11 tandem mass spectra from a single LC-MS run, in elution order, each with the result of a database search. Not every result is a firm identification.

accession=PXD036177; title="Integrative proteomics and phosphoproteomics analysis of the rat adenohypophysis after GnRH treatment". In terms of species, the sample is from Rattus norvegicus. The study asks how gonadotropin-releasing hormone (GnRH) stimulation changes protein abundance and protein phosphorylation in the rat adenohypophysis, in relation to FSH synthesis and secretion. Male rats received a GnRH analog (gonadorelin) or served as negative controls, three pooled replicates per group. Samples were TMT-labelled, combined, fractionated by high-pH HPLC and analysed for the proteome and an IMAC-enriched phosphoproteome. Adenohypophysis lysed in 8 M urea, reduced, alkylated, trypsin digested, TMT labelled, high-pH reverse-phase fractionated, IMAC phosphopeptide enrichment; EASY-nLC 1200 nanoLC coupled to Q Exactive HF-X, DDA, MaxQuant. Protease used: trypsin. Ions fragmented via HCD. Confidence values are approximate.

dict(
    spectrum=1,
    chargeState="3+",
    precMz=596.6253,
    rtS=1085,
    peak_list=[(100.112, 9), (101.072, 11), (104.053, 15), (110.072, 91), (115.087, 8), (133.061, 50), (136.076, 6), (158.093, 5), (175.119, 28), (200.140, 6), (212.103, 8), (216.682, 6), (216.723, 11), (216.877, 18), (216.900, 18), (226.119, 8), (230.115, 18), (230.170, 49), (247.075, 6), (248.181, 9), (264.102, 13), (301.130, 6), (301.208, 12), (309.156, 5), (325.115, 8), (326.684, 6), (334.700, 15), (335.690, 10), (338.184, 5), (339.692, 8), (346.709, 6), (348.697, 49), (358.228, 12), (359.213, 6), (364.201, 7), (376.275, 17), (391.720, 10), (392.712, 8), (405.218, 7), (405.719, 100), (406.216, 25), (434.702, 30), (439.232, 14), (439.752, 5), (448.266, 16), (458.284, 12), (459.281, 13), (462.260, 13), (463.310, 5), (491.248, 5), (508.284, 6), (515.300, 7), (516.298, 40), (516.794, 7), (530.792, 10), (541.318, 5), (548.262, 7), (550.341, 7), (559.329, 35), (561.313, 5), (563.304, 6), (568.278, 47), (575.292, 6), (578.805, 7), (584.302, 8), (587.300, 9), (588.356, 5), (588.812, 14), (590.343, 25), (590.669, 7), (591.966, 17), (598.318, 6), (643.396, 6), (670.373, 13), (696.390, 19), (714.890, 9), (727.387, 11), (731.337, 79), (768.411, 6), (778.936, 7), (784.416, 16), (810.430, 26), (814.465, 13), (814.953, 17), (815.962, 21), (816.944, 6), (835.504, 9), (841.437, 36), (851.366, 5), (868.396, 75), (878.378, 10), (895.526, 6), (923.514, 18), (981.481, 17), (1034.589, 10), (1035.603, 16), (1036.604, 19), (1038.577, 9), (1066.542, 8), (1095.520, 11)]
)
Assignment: [+229.1629]-ASAGPGGGGPQTQTQMN
Reliability: probable
Calculated mass: 1786.8471 Da | Source protein: Probable ATP-dependent RNA helicase DDX6 (Ddx6, D3ZD73)
Peak labels: [(133.061, "y1"), (264.102, "y2"), (301.208, "b1"), (459.281, "b3"), (516.298, "b4"), (670.373, "b6"), (784.416, "b8"), (841.437, "b9"), (1066.542, "b11"), (247.075, "y2-NH3"), (101.072, "immonium Q"), (104.053, "immonium M"), (230.170, "intact tag")]

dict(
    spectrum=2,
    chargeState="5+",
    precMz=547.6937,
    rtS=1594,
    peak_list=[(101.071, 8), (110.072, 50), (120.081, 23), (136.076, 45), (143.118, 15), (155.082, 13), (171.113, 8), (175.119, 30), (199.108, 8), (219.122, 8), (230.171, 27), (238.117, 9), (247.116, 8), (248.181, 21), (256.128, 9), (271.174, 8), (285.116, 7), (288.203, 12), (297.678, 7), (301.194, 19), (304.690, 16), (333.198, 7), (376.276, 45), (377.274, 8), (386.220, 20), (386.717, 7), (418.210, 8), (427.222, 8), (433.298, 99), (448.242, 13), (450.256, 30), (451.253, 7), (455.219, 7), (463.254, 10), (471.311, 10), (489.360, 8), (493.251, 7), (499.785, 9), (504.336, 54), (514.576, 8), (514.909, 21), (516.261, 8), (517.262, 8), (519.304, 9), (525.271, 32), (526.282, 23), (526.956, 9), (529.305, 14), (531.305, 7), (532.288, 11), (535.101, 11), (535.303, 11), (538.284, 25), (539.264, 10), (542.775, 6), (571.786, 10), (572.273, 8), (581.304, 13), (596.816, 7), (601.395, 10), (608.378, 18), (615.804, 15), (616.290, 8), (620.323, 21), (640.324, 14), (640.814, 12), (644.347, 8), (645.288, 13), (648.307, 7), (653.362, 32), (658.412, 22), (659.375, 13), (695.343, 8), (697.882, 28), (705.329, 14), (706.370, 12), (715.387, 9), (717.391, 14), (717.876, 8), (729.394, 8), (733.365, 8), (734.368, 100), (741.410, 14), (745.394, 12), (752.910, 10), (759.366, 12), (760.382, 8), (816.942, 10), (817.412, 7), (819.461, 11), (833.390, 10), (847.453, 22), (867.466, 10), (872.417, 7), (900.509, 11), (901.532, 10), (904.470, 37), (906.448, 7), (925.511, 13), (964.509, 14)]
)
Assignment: [+229.1629]-GYP[+15.9949]GNIGPTGAAGAP[+15.9949]GPHGSVGPAGK[+229.1629]
Reliability: favoured
Peak labels: [(376.276, "y1"), (433.298, "y2"), (504.336, "y3"), (601.395, "y4"), (301.194, "y4++"), (658.412, "y5"), (901.532, "y8"), (653.362, "y12++"), (717.391, "y14++"), (752.910, "y15++"), (816.942, "y17++"), (867.466, "y18++"), (450.256, "b2"), (620.323, "b4"), (734.368, "b5"), (847.453, "b6"), (904.470, "b7"), (644.347, "y12-H2O++"), (535.303, "a3"), (706.370, "a5"), (819.461, "a6"), (143.118, "internal IG-CO"), (155.082, "internal GP"), (171.113, "internal IG"), (199.108, "internal PT"), (238.117, "internal GPT-H2O"), (256.128, "internal GPT"), (110.072, "immonium H"), (136.076, "immonium Y"), (230.171, "intact tag")]

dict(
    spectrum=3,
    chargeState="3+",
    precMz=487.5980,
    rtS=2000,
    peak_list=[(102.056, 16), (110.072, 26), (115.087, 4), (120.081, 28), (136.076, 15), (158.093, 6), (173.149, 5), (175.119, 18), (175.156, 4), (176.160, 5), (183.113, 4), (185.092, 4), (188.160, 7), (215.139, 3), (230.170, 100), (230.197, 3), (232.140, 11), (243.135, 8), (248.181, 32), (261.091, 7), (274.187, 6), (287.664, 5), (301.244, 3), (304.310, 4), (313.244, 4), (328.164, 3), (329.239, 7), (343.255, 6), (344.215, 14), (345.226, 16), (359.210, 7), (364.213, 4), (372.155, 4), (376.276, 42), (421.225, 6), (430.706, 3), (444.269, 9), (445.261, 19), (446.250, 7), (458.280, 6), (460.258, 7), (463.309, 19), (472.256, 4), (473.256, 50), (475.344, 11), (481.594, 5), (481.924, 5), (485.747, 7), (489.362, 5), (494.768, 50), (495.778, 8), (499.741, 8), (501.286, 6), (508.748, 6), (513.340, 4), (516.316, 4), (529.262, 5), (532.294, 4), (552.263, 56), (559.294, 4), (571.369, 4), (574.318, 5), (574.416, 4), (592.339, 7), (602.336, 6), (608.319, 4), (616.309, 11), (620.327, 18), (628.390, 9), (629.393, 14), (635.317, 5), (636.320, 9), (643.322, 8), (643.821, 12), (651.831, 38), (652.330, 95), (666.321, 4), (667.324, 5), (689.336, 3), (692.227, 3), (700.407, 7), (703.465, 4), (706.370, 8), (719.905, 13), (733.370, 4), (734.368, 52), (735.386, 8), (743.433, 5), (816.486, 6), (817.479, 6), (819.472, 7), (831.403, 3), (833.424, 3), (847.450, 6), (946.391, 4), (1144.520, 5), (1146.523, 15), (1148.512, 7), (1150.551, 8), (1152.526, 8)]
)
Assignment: [+229.1629]-NEFNLESK[+229.1629] and a sodium ion in place of a proton (+21.982 Da), position not fixed by the fragments
Reliability: probable
Peak labels: [(376.276, "y1"), (463.309, "y2"), (364.213, "y4++"), (494.768, "y6++"), (559.294, "y7++"), (344.215, "b1"), (473.256, "b2"), (620.327, "b3"), (734.368, "b4"), (847.450, "b5"), (445.261, "a2"), (592.339, "a3"), (706.370, "a4"), (481.594, "prec-H2O+++"), (481.924, "prec-NH3+++"), (102.056, "immonium E"), (120.081, "immonium F"), (230.170, "intact tag")]

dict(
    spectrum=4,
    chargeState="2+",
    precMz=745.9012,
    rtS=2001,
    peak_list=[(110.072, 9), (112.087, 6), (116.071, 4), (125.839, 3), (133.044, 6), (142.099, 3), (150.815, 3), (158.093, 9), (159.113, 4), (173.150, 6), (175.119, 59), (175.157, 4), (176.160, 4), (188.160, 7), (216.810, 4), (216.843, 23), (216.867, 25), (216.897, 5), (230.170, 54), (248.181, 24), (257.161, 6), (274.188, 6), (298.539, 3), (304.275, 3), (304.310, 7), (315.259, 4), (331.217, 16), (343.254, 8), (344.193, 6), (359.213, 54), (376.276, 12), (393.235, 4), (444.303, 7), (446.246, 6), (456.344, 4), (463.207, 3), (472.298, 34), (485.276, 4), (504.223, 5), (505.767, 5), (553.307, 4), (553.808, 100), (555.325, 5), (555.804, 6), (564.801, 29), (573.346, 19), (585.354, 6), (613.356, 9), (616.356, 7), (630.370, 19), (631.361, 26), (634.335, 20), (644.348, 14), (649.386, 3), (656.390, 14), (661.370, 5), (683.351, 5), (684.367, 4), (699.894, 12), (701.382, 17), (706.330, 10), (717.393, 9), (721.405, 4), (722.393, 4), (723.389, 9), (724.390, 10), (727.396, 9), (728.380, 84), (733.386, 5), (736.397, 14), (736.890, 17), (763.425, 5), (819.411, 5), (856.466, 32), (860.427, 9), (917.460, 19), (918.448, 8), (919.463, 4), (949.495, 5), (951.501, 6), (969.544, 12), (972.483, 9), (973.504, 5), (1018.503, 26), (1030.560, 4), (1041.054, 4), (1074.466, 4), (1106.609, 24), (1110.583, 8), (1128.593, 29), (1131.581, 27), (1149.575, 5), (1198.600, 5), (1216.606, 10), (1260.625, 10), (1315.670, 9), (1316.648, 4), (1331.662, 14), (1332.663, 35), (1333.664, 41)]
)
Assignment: [+229.1629]-ELTGPELC[+57.0215]SVR picked at isotope +1
Reliability: secure
Calculated mass: 1488.7809 Da
Peak labels: [(175.119, "y1"), (274.188, "y2"), (634.335, "y5"), (860.427, "y7"), (917.460, "y8"), (1018.503, "y9"), (1131.581, "y10"), (359.213, "b1"), (472.298, "b2"), (573.346, "b3"), (630.370, "b4"), (856.466, "b6"), (969.544, "b7"), (1216.606, "b9"), (1315.670, "b10"), (158.093, "y1-NH3"), (257.161, "y2-NH3"), (344.193, "y3-NH3"), (504.223, "y4-NH3"), (555.325, "b3-H2O"), (1198.600, "b9-H2O"), (331.217, "a1"), (444.303, "a2"), (736.397, "prec-H2O++"), (736.890, "prec-NH3++"), (112.087, "immonium R-NH3"), (133.044, "immonium C(cam)"), (230.170, "intact tag")]

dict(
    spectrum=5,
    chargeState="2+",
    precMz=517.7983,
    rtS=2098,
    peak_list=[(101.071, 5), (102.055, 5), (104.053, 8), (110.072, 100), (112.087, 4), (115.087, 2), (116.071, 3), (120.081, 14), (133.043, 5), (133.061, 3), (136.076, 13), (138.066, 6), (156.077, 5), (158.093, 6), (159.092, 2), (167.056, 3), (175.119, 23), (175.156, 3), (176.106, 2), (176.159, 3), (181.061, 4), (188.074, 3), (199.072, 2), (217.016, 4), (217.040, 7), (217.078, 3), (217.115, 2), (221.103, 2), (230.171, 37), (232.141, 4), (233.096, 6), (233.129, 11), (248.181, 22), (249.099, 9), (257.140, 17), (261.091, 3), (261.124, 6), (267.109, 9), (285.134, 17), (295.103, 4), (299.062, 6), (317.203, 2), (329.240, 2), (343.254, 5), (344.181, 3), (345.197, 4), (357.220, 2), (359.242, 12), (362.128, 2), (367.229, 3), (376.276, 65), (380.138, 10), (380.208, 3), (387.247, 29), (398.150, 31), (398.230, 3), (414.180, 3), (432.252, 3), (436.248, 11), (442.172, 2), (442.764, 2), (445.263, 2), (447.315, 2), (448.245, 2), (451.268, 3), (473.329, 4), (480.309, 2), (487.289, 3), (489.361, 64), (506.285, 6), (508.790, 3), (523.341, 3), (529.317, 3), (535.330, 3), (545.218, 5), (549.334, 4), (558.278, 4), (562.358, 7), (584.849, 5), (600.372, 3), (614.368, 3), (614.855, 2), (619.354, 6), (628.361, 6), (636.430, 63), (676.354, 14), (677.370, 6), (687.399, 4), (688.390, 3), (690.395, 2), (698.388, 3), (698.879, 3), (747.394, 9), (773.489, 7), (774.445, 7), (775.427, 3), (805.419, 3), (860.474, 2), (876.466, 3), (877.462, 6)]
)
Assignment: [+229.1629]-N[+0.9840]AIM[+15.9949]AIR
Reliability: uncertain
Competing matches: [+229.1629]-N[+0.9840]ALM[+15.9949]AIR - uncertain
Mass alone cannot separate the I and L versions.
Peak labels (best match): [(175.119, "y1"), (359.242, "y3"), (506.285, "y4"), (619.354, "y5"), (690.395, "y6"), (345.197, "b1"), (529.317, "b3"), (676.354, "b4"), (747.394, "b5"), (860.474, "b6"), (158.093, "y1-NH3"), (398.230, "b2-H2O"), (317.203, "a1"), (508.790, "prec-H2O++"), (104.053, "immonium M"), (112.087, "immonium R-NH3"), (230.171, "intact tag")]

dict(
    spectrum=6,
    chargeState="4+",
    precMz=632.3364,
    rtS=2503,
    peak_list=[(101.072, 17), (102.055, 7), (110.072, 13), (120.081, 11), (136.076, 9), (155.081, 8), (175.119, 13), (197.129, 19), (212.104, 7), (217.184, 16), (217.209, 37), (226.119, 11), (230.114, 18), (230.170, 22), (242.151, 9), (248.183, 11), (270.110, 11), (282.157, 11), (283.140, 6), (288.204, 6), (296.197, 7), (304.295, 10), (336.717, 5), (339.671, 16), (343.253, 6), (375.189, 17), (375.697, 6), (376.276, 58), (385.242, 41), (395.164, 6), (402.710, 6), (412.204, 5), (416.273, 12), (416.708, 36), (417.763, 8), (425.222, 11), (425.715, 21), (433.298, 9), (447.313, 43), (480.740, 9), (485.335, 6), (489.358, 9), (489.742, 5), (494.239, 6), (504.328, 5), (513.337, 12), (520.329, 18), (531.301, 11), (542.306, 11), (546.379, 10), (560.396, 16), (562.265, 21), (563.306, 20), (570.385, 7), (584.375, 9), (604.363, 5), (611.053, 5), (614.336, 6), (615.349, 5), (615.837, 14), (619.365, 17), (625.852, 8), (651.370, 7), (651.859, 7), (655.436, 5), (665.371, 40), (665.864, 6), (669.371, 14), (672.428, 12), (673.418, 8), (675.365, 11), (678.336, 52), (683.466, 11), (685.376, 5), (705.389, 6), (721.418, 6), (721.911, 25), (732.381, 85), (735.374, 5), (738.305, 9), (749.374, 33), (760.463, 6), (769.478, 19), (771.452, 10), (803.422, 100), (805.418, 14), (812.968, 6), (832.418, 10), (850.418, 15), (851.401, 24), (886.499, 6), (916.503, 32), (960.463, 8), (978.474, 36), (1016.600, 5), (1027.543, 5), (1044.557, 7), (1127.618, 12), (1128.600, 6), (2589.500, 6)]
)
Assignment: AADHVEDLPGALSTLSDLHAHK[+229.1629]
Reliability: probable
Calculated mass: 2525.3077 Da
Peak labels: [(376.276, "y1"), (513.337, "y2"), (584.375, "y3"), (721.418, "y4"), (417.763, "y5++"), (625.852, "y9++"), (669.371, "y10++"), (395.164, "b4"), (494.239, "b5"), (738.305, "b7"), (851.401, "b8"), (886.499, "y15-NH3++"), (230.114, "a3"), (102.055, "immonium E"), (110.072, "immonium H"), (230.170, "intact tag")]

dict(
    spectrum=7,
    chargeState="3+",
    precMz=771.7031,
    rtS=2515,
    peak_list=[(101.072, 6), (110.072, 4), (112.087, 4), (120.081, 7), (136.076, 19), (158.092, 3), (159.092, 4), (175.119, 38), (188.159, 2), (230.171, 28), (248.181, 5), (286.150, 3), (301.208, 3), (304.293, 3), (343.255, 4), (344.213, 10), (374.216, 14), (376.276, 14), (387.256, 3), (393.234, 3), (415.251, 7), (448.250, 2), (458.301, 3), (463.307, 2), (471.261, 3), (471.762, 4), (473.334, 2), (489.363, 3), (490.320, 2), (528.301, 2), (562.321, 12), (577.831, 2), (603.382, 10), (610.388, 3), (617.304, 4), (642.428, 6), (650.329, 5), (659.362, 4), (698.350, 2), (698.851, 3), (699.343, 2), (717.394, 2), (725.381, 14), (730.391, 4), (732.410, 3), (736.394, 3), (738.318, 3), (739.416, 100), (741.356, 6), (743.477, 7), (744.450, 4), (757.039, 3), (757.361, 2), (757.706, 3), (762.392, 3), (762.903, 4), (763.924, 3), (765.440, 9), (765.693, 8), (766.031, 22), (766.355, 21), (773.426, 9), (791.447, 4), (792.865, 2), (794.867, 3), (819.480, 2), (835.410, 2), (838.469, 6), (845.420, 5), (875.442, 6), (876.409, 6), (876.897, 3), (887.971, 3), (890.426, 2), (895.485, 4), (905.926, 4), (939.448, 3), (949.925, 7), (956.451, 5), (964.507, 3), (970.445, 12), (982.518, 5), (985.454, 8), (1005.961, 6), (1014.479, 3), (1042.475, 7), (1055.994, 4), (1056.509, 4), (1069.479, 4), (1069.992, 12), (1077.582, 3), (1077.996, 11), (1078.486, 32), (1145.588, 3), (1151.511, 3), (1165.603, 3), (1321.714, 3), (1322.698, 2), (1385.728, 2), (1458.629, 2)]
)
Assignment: none found

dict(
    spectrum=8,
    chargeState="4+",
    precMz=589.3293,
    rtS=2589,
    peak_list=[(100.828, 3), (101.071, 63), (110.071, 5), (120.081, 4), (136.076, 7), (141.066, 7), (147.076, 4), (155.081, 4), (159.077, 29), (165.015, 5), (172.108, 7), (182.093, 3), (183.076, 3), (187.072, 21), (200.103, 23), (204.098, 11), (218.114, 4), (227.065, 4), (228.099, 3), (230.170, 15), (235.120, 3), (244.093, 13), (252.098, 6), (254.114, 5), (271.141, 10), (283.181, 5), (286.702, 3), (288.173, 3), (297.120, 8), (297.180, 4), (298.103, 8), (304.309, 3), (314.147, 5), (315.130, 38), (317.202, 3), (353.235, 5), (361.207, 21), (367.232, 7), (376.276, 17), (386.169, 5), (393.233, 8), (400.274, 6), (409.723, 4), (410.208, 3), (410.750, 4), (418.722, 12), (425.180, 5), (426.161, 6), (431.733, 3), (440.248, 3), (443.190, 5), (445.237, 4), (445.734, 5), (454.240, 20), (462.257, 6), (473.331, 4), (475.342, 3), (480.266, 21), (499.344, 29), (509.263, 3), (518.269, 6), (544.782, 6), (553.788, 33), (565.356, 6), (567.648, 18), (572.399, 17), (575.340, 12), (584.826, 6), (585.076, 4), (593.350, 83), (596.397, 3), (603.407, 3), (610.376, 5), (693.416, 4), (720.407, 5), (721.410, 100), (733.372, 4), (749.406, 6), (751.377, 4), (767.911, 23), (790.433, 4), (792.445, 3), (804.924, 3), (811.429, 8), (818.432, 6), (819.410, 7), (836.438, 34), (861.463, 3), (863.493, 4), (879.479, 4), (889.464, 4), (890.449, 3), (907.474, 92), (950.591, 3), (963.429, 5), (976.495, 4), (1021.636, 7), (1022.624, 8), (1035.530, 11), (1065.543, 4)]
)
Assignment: [+229.1629]-VAVPHSPGLC[+57.0215]TSLPDPVK[+229.1629] with a sodium ion in place of a proton (+21.982 Da) (unlocalised)
Reliability: uncertain
Peak labels: [(376.276, "y1"), (475.342, "y2"), (572.399, "y3"), (286.702, "y3++"), (767.911, "y12++"), (811.429, "y13++"), (400.274, "b2"), (499.344, "b3"), (596.397, "b4"), (367.232, "b5++"), (410.750, "b6++"), (584.826, "prec-H2O++++"), (585.076, "prec-NH3++++"), (110.071, "immonium H"), (230.170, "intact tag")]

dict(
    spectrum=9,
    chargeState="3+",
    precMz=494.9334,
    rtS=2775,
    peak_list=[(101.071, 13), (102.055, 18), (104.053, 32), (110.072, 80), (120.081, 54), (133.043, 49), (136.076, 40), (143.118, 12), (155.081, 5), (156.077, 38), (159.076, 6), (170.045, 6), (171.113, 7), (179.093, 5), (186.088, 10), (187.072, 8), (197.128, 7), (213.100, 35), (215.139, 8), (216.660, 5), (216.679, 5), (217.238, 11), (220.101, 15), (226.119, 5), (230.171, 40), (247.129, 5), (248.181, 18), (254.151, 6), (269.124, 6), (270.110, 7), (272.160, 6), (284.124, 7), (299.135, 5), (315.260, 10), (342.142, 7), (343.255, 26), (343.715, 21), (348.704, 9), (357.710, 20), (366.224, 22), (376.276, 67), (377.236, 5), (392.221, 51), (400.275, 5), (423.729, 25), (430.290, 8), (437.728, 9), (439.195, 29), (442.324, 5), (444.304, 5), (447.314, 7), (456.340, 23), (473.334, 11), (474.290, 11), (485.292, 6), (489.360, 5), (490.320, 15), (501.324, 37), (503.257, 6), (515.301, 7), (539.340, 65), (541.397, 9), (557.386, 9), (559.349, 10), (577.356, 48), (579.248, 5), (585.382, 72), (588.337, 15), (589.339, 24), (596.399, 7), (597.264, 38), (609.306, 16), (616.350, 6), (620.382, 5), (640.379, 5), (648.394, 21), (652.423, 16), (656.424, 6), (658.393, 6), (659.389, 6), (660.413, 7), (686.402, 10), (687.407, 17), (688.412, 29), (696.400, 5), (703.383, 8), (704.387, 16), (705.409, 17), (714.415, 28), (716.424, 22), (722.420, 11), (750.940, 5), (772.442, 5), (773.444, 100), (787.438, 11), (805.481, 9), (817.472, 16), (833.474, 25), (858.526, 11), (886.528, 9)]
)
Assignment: [+229.1629]-ILEMGITGPEGH
Reliability: secure
Calculated mass: 1481.7751 Da | Source protein: Dihydropyrimidinase-related protein 1 (Crmp1, Q62950)
Peak labels: [(156.077, "y1"), (213.100, "y2"), (342.142, "y3"), (439.195, "y4"), (220.101, "y4++"), (597.264, "y6"), (299.135, "y6++"), (343.255, "b1"), (456.340, "b2"), (585.382, "b3"), (716.424, "b4"), (773.444, "b5"), (886.528, "b6"), (579.248, "y6-H2O"), (315.260, "a1"), (557.386, "a3"), (254.151, "internal GIT-H2O"), (272.160, "internal GIT"), (284.124, "internal GPE"), (102.055, "immonium E"), (104.053, "immonium M"), (110.072, "immonium H"), (230.171, "intact tag")]

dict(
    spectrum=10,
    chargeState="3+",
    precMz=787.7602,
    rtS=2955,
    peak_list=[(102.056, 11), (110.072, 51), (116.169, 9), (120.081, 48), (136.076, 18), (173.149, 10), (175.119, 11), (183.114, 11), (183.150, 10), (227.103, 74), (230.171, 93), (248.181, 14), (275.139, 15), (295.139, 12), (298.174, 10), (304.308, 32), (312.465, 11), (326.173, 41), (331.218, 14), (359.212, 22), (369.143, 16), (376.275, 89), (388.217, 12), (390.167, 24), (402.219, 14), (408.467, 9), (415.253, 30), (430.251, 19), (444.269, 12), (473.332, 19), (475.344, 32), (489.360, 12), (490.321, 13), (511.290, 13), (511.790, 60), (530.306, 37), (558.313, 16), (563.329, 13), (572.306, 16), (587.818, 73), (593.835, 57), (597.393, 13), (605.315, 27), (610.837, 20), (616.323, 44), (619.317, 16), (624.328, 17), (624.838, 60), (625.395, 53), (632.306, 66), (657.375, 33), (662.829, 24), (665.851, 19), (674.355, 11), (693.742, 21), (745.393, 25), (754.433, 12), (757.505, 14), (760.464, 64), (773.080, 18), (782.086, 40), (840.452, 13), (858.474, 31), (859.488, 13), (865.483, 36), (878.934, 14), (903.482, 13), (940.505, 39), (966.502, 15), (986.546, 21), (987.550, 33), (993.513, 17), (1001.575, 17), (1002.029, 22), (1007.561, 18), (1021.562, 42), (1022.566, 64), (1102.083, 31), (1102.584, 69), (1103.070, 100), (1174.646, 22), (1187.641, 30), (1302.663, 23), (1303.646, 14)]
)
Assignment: not identified

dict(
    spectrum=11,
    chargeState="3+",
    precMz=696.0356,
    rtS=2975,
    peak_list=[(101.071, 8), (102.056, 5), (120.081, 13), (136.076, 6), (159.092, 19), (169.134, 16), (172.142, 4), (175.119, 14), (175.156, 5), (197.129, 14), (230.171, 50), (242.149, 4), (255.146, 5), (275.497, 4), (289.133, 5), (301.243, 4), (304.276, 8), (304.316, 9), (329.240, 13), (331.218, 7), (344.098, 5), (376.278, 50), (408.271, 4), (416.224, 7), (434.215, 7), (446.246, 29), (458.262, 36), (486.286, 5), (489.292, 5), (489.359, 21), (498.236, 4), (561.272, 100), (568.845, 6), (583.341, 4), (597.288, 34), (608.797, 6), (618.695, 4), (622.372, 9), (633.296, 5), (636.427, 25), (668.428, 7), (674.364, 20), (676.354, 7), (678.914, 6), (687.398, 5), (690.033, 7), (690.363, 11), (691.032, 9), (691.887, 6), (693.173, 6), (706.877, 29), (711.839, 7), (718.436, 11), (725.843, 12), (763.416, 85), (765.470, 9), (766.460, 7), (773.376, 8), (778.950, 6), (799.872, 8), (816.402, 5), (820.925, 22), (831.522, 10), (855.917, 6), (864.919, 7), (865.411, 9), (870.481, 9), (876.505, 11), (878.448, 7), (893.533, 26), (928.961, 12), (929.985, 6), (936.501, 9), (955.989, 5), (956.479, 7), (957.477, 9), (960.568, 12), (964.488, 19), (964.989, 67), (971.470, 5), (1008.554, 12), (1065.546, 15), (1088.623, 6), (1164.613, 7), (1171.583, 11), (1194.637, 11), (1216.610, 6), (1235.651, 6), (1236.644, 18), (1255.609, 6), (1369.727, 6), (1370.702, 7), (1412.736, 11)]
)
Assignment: [+229.1629]-TDDIPVWDQEFLK[+229.1629] with a sodium ion in place of a proton (+21.982 Da) (unlocalised)
Reliability: probable
Peak labels: [(376.278, "y1"), (489.359, "y2"), (636.427, "y3"), (765.470, "y4"), (893.533, "y5"), (1216.610, "y7"), (1412.736, "y9"), (706.877, "y9++"), (763.416, "y10++"), (820.925, "y11++"), (878.448, "y12++"), (331.218, "b1"), (446.246, "b2"), (561.272, "b3"), (674.364, "b4"), (870.481, "b6"), (876.505, "y5-NH3"), (690.033, "prec-H2O+++"), (690.363, "prec-NH3+++"), (169.134, "internal PV-CO"), (197.129, "internal PV"), (101.071, "immonium Q"), (102.056, "immonium E"), (120.081, "immonium F"), (159.092, "immonium W"), (230.171, "intact tag")]